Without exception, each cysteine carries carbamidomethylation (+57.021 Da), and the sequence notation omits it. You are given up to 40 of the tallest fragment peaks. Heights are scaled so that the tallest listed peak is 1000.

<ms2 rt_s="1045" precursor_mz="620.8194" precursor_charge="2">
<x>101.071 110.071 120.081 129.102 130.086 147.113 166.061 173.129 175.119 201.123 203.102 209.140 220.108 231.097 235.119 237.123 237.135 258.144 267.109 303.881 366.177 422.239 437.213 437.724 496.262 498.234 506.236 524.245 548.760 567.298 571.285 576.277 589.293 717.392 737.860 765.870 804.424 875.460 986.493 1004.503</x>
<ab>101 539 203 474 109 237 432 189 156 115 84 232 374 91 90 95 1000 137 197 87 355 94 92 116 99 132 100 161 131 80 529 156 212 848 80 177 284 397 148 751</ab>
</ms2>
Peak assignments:
- 147.113: y1+
- 422.239: y3+
- 717.392: y6+
- 804.424: y7+
- 875.460: y8+
- 1004.503: y9+
- 571.285: y10++
- 237.135: b2+
- 366.177: b3+
- 437.213: b4+
- 524.245: b5+
- 129.102: y1-H2O+
- 130.086: y1-NH3+
- 258.144: y2-NH3+
- 986.493: y9-H2O+
- 506.236: b5-H2O+
- 209.140: a2+
- 267.109: int(HE)
- 101.071: immonium Q
- 110.071: immonium H
- 120.081: immonium F
Proposed peptide: VHEASPPTFQK
P(correct): 99%
Other contenders: -
Modified residues: none; Theoretical neutral mass: 1239.6248 Da; Error: -0.4 ppm; Explained intensity: 71%; Cleavages seen: 7 of 10; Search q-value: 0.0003; Protein match: Myomesin-1 (MYOM1, P52179); Species: Homo sapiens; Measured neutral mass: 1239.624 Da; Order taken from the database: P6-T8, F9-Q10

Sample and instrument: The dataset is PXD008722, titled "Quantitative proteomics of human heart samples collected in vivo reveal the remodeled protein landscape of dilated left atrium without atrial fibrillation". The origin of the sample is Homo sapiens. Recorded for this sample: material: right atrium biopsy; clinical group: mitral valve regurgitation; fraction: 1. Proteolysis was carried out with trypsin. For these measurements the instrument was Q Exactive and fragmentation was done by HCD.